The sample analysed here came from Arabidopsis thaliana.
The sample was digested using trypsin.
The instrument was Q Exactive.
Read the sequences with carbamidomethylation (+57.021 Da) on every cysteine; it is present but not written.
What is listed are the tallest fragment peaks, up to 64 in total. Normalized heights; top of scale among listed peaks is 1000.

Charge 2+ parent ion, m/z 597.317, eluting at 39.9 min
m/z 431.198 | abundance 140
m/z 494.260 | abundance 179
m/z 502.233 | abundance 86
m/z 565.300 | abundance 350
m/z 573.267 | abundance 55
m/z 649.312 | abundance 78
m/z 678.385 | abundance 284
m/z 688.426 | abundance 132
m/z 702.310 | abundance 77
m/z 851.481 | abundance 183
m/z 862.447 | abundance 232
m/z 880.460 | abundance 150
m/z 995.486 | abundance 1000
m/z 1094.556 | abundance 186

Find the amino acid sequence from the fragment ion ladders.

Taking the precursor at m/z 597.317 with its charge of 2+, we get a neutral mass of 1192.619 Da.

The y series goes from the C-terminus, and its starting value is water plus a proton (19.018):
y ion 494.260: +475.242 = unidentified residues
y ion 565.300: +71.040 = A
y ion 678.385: +113.085 = L/I
y ion 880.460: +202.075 = a gap (could be A + M, or D + S, in either order)
y ion 995.486: +115.026 = D
y ion 1094.556: +99.070 = V
From the last y ion to the whole peptide (MH+): 99.07 = V

These steps get as far as VVD<gap 202.075>LA<gap 475.242>, leaving the gaps open. Mass does not tell L from I, so L stands for either.

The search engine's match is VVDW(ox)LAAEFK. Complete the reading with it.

202.075: W(ox), 202.074 by calculation
475.242: AEFK, 475.243 by calculation
Total: 1192.613 Da calculated, 1192.619 Da from the precursor.

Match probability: 90%
Fragment annotation:
494.260	y4
502.233	internal DW(ox)LA
565.300	y5
678.385	y6
862.447	y7-H2O
880.460	y7
995.486	y8
1094.556	y9